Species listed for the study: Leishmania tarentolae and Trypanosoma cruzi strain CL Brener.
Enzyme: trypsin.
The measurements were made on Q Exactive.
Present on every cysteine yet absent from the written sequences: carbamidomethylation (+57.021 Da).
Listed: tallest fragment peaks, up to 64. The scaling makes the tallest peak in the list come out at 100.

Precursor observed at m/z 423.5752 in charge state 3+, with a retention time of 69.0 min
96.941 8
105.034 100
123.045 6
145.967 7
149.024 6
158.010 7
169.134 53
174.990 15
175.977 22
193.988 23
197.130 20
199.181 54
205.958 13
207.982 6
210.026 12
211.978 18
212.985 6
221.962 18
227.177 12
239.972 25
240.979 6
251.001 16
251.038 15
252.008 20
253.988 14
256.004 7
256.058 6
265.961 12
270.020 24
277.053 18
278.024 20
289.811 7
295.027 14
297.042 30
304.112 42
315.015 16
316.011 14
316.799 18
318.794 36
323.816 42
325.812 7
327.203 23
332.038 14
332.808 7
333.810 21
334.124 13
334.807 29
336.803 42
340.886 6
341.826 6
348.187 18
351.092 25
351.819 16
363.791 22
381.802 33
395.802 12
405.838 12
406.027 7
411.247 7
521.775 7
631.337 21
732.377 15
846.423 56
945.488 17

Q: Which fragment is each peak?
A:
411.247  y3 +HVR
631.337  y5 +GY
732.377  y6 +T
846.423  y7 +N
945.488  y8 +V
521.775  y9²⁺ +P
348.187  y9³⁺
227.177  b2 +LI
199.181  a2

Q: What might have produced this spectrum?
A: LIPVNTGYHVR (confident)